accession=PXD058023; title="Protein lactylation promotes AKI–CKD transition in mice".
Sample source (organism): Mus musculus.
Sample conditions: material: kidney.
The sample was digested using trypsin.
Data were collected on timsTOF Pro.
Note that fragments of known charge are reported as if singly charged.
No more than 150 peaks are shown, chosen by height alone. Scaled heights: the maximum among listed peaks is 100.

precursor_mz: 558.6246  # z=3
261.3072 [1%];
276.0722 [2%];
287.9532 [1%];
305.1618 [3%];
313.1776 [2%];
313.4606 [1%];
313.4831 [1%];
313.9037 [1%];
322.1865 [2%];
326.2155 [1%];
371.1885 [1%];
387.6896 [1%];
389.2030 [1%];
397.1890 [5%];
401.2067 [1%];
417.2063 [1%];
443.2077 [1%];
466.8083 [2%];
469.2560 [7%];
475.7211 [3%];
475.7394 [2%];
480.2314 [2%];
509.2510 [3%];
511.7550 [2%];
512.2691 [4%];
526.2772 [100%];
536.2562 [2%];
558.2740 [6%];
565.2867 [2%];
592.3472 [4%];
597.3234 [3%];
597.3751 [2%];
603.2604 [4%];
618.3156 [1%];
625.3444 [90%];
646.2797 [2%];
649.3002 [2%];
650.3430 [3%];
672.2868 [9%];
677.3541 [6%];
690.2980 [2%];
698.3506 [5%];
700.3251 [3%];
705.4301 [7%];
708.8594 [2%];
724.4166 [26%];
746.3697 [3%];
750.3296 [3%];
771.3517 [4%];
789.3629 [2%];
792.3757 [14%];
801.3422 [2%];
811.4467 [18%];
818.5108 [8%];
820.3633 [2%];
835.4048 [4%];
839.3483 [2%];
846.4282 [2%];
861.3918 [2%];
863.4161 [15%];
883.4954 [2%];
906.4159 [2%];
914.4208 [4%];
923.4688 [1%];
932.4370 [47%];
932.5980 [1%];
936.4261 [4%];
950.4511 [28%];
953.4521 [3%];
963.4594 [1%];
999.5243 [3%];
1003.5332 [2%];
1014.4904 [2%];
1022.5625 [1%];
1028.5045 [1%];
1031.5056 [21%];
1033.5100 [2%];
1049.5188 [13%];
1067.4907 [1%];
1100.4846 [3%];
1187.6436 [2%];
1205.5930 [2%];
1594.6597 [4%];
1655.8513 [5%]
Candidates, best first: {"FISDK[+86.0368]DASVVGFFR": "weak, 45%"}
Peak annotations: 305.1618 is y2-NH3, 313.1776 is y5 2+, 322.1865 is y2, 387.6896 is b6-H2O 2+, 469.2560 is y3, 475.7211 is b8 2+, 509.2510 is y4-NH3, 526.2772 is y4, 597.3234 is y10-H2O 2+, 625.3444 is y5, 677.3541 is b5, 698.3506 is y12-H2O 2+, 724.4166 is y6, 792.3757 is b6, 811.4467 is y7, 863.4161 is b7, 932.4370 is b8-H2O, 950.4511 is b8, 1031.5056 is b9-H2O, 1049.5188 is b9, 1205.5930 is b11